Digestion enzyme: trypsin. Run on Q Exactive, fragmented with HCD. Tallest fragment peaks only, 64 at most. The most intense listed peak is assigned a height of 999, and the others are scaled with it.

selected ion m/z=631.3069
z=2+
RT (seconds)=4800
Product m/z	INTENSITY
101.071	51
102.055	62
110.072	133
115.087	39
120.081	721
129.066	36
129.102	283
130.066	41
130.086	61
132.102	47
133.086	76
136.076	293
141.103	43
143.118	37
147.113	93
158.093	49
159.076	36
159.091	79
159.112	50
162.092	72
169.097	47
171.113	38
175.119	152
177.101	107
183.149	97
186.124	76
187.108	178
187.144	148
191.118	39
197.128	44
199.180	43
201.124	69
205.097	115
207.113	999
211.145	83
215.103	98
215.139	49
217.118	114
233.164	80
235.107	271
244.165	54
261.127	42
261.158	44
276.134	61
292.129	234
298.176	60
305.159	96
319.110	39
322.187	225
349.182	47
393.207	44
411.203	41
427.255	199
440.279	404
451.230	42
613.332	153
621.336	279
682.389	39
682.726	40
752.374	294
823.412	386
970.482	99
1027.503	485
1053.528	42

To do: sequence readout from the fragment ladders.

For precursor m/z 631.3069 and charge 2+: neutral mass 1260.599 Da.

y series | from C-terminus | start H2O + H+ (19.018):
y1 175.119: +156.101 = R
y2 322.187: +147.068 = F
y3 451.230: +129.043 = E
y5 621.336: +170.106 = possibly A + V, or G + L/I (order not shown)
y6 752.374: +131.038 = M
y7 823.412: +71.038 = A
y8 970.482: +147.070 = F
y9 1027.503: +57.021 = G
Last y ion to MH+: 234.10 = possibly A + Y, or F + S, or H + P (order not shown)

From the N-terminus, the b series, with one proton (1.007) as its origin:
b2 235.107: +234.100 = possibly A + Y, or F + S, or H + P (order not shown)
b3 292.129: +57.022 = G

So far the sequence reads {234.100}GFAM{170.106}EFR, with masses in place of the unread parts.

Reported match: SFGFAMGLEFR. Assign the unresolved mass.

234.100 Da is SF, whose residues add up to 234.100.
170.106 Da is GL, whose residues add up to 170.106.
The peptide's calculated mass is 1260.596 Da.

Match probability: 0.99
Marked peaks: {"E immonium": 102.06, "F immonium": 120.08, "int(GL-CO)": 143.12, "y1-NH3": 158.09, "int(GL)": 171.11, "y1": 175.12, "int(FG-CO)": 177.10, "int(FG)": 205.10, "a2": 207.11, "b2": 235.11, "int(GFA)": 276.13, "b3": 292.13, "y2-NH3": 305.16, "y2": 322.19, "y3": 451.23, "y5": 621.34, "y6": 752.37, "y7": 823.41, "y8": 970.48, "y9": 1027.50}